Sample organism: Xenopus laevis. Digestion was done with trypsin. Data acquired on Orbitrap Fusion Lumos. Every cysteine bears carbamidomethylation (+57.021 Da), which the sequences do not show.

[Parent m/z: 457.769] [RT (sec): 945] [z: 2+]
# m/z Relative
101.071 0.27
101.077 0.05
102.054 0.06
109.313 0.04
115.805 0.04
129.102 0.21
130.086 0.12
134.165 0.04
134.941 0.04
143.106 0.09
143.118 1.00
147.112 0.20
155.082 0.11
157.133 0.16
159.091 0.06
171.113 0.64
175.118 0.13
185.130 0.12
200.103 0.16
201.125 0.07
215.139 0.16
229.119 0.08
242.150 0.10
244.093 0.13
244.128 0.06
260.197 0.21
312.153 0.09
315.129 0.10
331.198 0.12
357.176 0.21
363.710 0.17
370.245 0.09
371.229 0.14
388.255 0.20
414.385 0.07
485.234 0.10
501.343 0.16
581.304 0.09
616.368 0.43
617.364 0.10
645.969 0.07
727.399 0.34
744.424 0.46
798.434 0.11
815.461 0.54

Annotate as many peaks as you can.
{"y1 +K": 147.112, "y2 +L": 260.197, "y3 +Q": 388.255, "y4 +I": 501.343, "y5 +D": 616.368, "y6 +Q": 744.424, "y7 +A": 815.461, "b2 +VA": 171.113, "y1-H2O": 129.102, "y1-NH3": 130.086, "y3-H2O": 370.245, "y3-NH3": 371.229, "y6-NH3": 727.399, "y6-H2O^2": 363.710, "y7-NH3": 798.434, "a2": 143.118, "int. AQ": 200.103, "int. DI-CO": 201.125, "int. DI": 229.119, "int. IQ": 242.150, "int. QD": 244.093, "int. AQD": 315.129, "int. QDI": 357.176, "int. QDIQ": 485.234, "immonium Q": 101.071}

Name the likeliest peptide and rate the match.
1) VAQDIQLK [confident, 99%]

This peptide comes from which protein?
Tyrosine-protein kinase BAZ1B (baz1b, A8DZJ1), residues 174 to 181 (other genes whose proteins hold it: 2).